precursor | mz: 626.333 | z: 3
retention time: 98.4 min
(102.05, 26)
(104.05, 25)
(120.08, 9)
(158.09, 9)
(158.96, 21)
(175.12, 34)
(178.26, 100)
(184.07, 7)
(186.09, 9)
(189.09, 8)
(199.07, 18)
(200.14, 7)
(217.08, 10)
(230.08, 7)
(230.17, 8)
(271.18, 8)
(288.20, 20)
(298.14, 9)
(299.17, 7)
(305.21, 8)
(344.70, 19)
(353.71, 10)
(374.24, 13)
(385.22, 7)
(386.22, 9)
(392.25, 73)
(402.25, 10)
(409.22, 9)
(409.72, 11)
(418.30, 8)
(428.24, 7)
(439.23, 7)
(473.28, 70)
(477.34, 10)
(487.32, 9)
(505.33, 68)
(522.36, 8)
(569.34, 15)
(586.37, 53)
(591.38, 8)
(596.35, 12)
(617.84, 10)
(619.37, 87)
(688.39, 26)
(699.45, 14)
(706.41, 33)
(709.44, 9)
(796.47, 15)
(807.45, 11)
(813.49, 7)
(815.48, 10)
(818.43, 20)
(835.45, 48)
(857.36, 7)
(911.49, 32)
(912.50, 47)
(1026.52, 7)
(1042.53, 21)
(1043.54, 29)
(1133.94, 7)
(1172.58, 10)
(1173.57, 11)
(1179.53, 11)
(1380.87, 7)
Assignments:
immonium E	102.05
immonium M	104.05
y1-17	158.09
y1	175.12
int. AN	186.09
int. SE-28	189.09
int. SE-18	199.07
int. SE	217.08
y2-17	271.18
y2	288.20
int. LAN	299.17
whole tag	305.21
y3-17	385.22
b1	392.25
y3	402.25
y4	473.28
a2	477.34
b2-18	487.32
b2	505.33
y5-17	569.34
y5	586.37
a3	591.38
b3	619.37
b4-18	688.39
y6	699.45
b4	706.41
y7	796.47
a5	807.45
b5-17	818.43
b5	835.45
y8	911.49
y9	1042.53
Best candidate: [TMTpro]-SLNSEMDN[Ammonia-loss]ILANLR - 70%
Neutral mass: 1875.977 Da

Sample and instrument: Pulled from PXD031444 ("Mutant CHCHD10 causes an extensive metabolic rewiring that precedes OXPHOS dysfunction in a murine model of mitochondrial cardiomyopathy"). Species: Mus musculus. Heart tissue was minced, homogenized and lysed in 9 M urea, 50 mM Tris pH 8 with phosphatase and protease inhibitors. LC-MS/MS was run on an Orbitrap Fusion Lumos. The sample: material: heart. Protease used: trypsin. Instrument: Orbitrap Fusion Lumos; fragmentation: HCD.